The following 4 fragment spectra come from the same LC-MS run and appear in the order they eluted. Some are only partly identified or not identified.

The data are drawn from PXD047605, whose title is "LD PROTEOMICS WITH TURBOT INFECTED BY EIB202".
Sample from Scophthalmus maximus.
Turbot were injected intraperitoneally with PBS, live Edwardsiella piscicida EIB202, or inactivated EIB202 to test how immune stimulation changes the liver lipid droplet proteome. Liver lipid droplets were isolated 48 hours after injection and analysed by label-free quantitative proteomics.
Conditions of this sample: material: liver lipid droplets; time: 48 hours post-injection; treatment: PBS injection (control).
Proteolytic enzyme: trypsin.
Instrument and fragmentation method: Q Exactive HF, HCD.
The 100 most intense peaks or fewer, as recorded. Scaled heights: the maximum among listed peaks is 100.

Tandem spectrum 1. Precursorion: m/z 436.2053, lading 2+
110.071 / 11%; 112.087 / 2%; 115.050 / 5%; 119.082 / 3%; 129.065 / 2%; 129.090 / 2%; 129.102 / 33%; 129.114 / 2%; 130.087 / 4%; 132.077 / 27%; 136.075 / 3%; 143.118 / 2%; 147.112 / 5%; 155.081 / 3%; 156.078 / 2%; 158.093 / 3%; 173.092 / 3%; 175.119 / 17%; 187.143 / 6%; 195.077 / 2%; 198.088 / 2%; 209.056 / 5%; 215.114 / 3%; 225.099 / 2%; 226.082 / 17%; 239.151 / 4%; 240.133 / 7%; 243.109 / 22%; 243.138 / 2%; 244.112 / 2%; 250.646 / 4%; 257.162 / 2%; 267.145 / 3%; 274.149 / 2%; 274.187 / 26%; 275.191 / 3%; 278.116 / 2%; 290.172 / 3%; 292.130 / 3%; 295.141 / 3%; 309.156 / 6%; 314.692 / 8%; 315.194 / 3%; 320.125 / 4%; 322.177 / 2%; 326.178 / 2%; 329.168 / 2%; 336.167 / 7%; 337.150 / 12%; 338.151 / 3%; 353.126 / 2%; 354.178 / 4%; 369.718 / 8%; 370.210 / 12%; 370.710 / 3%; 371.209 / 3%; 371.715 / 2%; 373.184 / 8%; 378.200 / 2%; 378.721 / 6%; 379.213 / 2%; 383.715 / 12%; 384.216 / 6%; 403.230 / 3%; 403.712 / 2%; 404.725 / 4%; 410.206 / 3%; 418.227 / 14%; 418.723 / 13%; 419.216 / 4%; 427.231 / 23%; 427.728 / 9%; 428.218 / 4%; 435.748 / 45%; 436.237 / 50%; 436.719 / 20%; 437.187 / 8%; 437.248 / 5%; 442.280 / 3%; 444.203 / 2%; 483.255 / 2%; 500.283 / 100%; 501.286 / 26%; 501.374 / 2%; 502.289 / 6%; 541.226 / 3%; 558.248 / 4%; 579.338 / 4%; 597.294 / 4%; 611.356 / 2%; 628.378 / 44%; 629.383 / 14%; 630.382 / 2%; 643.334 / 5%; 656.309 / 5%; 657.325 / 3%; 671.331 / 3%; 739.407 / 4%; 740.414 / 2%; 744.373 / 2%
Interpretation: EALNC(cam)HK
Match probability: 0.50
Could also be: none
Annotated peaks:
y1-18 129.102
H immonium 110.071
y5^2+ 336.167
y1 147.112
y4 558.248
y1-17 130.087
b4 428.218
b4-18 410.206
y5 671.331
a2 173.092
y4-17 541.226
y2-17 267.145
y3 444.203

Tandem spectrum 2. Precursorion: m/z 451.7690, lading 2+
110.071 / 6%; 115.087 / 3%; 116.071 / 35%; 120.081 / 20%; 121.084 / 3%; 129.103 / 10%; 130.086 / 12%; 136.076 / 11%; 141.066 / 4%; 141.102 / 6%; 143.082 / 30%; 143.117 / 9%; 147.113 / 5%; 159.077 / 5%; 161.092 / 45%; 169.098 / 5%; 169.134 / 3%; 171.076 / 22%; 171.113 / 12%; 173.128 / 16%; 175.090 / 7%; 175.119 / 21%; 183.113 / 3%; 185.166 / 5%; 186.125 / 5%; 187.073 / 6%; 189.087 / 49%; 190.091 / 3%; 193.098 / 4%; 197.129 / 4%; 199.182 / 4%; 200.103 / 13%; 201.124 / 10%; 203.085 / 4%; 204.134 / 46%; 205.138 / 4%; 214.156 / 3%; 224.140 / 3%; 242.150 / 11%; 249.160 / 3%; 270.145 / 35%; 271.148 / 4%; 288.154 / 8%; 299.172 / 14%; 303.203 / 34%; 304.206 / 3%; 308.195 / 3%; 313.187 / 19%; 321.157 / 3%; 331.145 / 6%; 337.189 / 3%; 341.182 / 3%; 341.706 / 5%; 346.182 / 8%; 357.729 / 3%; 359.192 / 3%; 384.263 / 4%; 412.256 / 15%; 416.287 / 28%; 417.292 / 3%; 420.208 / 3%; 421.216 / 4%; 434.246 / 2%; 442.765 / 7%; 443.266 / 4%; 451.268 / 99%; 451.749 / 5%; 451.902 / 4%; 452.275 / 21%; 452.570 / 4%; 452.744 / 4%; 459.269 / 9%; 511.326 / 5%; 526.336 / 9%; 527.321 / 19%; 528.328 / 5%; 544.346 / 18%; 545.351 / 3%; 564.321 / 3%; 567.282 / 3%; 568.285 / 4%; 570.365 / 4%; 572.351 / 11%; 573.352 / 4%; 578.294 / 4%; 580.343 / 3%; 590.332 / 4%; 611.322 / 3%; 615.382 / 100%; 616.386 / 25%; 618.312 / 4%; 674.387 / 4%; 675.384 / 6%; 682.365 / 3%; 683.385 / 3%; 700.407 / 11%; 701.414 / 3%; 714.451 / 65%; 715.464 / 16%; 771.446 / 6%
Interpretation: unidentified
Seems to contain ions of: MAQLIGNR, 2+, precursor 451.75. Ions: y1 175.119, b2 203.085, b3 331.145, y3 346.182, y4 459.269, y5 572.351, y6 700.407, y7 771.446

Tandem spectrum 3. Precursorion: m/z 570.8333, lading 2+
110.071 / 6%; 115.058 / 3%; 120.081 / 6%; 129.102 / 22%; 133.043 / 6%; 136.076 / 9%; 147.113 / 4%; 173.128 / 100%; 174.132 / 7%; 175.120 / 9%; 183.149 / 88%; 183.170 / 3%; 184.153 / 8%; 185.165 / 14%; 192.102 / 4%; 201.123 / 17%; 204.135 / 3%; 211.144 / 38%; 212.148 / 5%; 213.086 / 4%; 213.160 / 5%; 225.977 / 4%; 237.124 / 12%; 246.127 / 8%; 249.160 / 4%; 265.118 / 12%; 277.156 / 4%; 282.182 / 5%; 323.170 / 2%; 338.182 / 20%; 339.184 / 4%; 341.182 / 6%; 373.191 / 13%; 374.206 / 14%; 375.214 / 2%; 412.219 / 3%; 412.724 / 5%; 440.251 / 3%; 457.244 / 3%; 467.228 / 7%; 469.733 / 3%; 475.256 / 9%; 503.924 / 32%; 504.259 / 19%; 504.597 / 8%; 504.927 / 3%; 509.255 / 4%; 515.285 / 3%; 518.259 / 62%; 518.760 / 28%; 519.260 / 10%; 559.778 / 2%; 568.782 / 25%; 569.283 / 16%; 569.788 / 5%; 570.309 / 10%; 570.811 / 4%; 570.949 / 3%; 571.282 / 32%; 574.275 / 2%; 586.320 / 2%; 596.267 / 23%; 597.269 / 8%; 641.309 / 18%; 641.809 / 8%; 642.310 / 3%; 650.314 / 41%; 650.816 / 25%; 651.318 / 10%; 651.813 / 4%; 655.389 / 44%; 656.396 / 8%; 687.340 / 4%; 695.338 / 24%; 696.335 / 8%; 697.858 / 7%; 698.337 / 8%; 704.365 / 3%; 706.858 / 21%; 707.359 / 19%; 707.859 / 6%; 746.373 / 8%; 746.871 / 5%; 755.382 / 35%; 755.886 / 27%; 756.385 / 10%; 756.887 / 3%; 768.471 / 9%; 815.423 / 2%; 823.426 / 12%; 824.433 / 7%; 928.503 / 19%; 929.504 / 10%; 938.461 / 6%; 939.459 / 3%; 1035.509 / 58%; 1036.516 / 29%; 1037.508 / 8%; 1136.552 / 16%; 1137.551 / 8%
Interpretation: IVC(cam)IPVQGVR
Match probability: 0.35
Could also be: none
Annotated peaks:
y6 655.389
y8 928.503
a2 185.165
b3 373.191
y8 isotope 929.504
y7 768.471
y1 175.120
y6 isotope 656.396
C(cam) immonium 133.043
b2 213.160
Probable second peptide in the scan: SLPIYTPDKVEEYR, 3+, precursor 570.63. Ions: b2 201.123, y2 338.182, y3 467.228, y4 596.267, y5 695.338, y6 823.426, y7 938.461, y8 1035.509, y9 1136.552

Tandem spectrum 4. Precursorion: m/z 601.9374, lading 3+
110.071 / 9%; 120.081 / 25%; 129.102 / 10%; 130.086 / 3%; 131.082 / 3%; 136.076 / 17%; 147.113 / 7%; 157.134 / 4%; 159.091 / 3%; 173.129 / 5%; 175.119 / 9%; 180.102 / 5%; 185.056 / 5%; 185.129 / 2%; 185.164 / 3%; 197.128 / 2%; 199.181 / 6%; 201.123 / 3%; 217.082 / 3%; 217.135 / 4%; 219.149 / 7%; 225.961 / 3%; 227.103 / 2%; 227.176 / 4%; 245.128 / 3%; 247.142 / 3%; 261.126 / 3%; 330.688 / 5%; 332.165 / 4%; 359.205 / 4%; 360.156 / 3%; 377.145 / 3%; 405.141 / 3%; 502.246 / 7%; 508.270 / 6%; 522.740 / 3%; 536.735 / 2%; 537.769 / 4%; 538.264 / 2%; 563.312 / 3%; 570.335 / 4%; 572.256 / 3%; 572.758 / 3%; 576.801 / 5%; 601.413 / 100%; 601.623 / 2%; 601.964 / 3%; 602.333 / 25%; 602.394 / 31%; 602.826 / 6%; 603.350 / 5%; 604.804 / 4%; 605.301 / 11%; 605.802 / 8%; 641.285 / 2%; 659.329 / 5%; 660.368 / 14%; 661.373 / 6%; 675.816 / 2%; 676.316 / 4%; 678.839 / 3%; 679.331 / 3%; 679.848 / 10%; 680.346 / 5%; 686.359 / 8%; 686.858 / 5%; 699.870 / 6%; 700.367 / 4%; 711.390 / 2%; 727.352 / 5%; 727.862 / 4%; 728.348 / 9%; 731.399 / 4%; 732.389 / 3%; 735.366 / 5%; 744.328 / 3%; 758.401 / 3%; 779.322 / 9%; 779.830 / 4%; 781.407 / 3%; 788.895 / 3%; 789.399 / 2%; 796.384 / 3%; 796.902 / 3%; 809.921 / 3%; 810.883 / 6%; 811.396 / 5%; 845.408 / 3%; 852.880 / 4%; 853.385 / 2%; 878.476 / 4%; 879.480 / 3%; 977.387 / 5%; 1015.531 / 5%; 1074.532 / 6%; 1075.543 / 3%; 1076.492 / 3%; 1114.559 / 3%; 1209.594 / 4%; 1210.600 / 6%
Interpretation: unidentified